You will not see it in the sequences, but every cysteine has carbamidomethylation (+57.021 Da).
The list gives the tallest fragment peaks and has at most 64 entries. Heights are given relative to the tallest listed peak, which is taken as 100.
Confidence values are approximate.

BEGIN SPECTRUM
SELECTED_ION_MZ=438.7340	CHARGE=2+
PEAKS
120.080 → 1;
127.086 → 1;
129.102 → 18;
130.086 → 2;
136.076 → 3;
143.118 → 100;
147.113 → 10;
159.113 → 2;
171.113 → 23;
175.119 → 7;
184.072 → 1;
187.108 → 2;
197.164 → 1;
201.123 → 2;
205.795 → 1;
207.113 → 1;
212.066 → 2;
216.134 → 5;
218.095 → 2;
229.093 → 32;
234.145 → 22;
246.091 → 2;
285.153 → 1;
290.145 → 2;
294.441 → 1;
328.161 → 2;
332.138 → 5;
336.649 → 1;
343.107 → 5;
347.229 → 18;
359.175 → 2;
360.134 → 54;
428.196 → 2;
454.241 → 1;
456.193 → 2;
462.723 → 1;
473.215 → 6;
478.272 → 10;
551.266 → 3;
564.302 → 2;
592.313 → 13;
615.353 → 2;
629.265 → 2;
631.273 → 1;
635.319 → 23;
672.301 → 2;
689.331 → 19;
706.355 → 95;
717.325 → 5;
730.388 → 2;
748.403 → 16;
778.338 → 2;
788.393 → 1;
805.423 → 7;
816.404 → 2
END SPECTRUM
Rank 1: AVNNMISK 0.99
Modified residues: none
Mass error: -0.0 ppm
Backbone bonds with an ion: 7 of 7
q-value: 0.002
Neutral mass: 875.453 Da
What each peak is: 129.102 is y1-H2O | 130.086 is y1-NH3 | 143.118 is a2 | 147.113 is y1 | 171.113 is b2 | 201.123 is int. IS | 216.134 is y2-H2O | 218.095 is int. NM-CO | 229.093 is int. NN | 234.145 is y2 | 246.091 is int. NM | 285.153 is b3 | 328.161 is int. VNN | 347.229 is y3 | 359.175 is int. NMI | 360.134 is int. NNM | 473.215 is int. NNMI | 478.272 is y4 | 592.313 is y5 | 689.331 is y6-NH3 | 706.355 is y6 | 788.393 is y7-NH3 | 805.423 is y7

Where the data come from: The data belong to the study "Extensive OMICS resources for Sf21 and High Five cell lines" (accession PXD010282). The study's record names Spodoptera frugiperda and Trichoplusia ni. The sample: strain: High Five; material: cells; extract: tryptic peptides, high pH reversed-phase prefractionated; method: MaxQuant Andromeda peak list, HCD FTMS. The peptides result from digestion with trypsin. Fragments with a clear isotope pattern were recalculated as singly charged ions.